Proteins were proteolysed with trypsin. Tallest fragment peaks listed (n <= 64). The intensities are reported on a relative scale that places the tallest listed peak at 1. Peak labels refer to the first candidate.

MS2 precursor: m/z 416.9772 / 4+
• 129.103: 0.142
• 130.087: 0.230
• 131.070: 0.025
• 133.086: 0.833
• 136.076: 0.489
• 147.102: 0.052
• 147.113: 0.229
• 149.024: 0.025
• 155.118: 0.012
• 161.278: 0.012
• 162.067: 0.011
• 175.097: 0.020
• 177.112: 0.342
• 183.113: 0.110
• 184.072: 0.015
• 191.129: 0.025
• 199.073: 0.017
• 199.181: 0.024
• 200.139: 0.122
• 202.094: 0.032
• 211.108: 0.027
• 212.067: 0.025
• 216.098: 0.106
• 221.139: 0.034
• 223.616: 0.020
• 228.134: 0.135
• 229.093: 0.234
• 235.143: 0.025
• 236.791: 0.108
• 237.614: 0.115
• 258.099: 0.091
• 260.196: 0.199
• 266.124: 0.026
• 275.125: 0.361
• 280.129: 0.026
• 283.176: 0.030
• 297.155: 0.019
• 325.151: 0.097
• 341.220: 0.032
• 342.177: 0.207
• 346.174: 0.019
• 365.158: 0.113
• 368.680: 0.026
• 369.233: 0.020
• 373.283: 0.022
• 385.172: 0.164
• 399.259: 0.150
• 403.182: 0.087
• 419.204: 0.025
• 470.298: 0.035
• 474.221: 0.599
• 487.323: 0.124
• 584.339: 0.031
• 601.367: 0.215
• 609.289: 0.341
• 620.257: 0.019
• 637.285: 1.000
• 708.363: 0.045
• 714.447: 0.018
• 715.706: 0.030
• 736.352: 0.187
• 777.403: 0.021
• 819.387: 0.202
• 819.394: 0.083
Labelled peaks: 129.10 -> y1-H2O | 130.09 -> y1-NH3 | 136.08 -> imm Y | 147.11 -> y1 | 200.14 -> NL-CO internal | 202.09 -> b3++ | 216.10 -> TN internal | 228.13 -> NL internal | 229.09 -> NN internal | 237.61 -> b4++ | 260.20 -> y2 | 266.12 -> HQ internal | 275.13 -> b2 | 341.22 -> NLI internal | 342.18 -> NLN internal | 368.68 -> b6++ | 373.28 -> y3 | 385.17 -> b3-H2O | 403.18 -> b3 | 419.20 -> b7++ | 470.30 -> y4-NH3 | 474.22 -> b4 | 487.32 -> y4 | 584.34 -> y5-NH3 | 601.37 -> y5 | 609.29 -> a5 | 620.26 -> b5-NH3 | 637.29 -> b5 | 714.45 -> y6 | 736.35 -> b6 | 819.39 -> b7-H2O
What it could be:
* HHQAYVTNLNNLIK - 99%
PTMs: none | Calculated monoisotopic mass: 1663.8794 Da | Precursor mass error: +0.2 ppm | Bond coverage: 12 of 13 | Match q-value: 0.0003